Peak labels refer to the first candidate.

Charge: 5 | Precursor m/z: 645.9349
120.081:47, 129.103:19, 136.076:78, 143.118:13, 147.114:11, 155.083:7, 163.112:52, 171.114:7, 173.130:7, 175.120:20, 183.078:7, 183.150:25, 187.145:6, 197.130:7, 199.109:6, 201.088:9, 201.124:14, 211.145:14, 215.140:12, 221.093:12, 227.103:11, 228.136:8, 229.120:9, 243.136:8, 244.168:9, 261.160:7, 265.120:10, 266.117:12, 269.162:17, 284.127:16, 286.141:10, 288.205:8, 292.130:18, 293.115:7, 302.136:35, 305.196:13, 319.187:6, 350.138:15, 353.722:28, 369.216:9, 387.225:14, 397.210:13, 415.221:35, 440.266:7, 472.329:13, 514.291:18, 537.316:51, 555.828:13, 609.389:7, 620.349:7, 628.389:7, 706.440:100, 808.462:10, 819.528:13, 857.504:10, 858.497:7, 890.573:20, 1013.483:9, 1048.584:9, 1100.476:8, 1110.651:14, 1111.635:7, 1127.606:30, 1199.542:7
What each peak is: 136.076 (immonium Y), 143.118 (int GI-CO), 171.114 (int GI), 173.130 (int VT-CO), 175.120 (y1+), 183.150 (int PI-CO), 197.130 (int VP), 201.124 (int VT), 211.145 (int PI), 221.093 (int GY), 227.103 (b2-H2O+), 265.120 (int YE-CO), 284.127 (b3-H2O+), 288.205 (y2+), 292.130 (int GYA), 293.115 (int YE), 302.136 (b3+), 305.196 (y5++), 350.138 (int YEG), 353.722 (y6++), 387.225 (a4+), 397.210 (b4-H2O+), 415.221 (b4+), 472.329 (y4+), 514.291 (b5+), 555.828 (y10++), 609.389 (y5+), 620.349 (y11++), 706.440 (y6+), 819.528 (y7+), 890.573 (y8+), 1110.651 (y10+)
Match: [+42.0106]-TTGIVMDSGDGVTHTVPIYEGYALPHAILR
Probability: 0.40
Precursor neutral mass: 3224.638 Da

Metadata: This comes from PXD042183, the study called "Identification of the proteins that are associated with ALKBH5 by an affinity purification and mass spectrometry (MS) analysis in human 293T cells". Sampled organism(s): Homo sapiens. Cleaved with trypsin. Which instrument and fragmentation? Q Exactive and HCD.